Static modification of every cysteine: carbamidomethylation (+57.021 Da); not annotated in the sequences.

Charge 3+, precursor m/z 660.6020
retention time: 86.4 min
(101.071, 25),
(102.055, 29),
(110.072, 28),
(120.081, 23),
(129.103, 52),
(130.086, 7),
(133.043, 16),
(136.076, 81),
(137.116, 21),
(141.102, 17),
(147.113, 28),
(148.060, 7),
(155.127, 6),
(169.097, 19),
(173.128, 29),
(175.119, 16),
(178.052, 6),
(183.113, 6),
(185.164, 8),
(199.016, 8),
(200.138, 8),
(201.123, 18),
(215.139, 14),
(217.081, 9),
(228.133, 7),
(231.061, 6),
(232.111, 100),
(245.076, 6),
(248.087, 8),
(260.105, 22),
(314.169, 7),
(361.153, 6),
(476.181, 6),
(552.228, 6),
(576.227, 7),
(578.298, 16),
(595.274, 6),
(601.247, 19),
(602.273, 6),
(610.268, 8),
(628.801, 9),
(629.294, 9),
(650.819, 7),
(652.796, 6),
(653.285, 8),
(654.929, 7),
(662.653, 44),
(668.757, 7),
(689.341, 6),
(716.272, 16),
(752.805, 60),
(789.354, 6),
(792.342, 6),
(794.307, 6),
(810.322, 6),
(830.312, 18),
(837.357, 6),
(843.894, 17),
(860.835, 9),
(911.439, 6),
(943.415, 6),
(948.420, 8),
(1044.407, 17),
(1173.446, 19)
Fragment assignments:
175.119	y1
601.247	y4
716.272	y5
830.312	y6
1044.407	y8
1173.446	y9
668.757	y10 2+
752.805	y12 2+
810.322	y13 2+
860.835	y14 2+
260.105	b2
361.153	b3
476.181	b4
133.043	a1
232.111	a2
654.929	precursor-NH3 3+
141.102	int. PA-CO
169.097	int. PA
173.128	int. VT-CO
183.113	int. VT-H2O
201.123	int. VT
217.081	int. TD
245.076	int. ED
576.227	int. PAYED
102.055	immonium E
110.072	immonium H
136.076	immonium Y
ID: CVTDPAYEDVNN(+0.98)CHER - very strong, 98%
Formula: C79H118N24O32S2; Calculated monoisotopic mass: 1978.7785 Da; Mass error: +2.8 ppm; From protein: Pre-mRNA-splicing factor SYF1 (XAB2, Q9HCS7); Precursor neutral mass: 1978.784 Da

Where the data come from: Source species: Homo sapiens. Experimental condition: material: breast tumour tissue (FFPE) spiked with super-SILAC mix. Proteolysis: trypsin. Note that fragmentation was by HCD.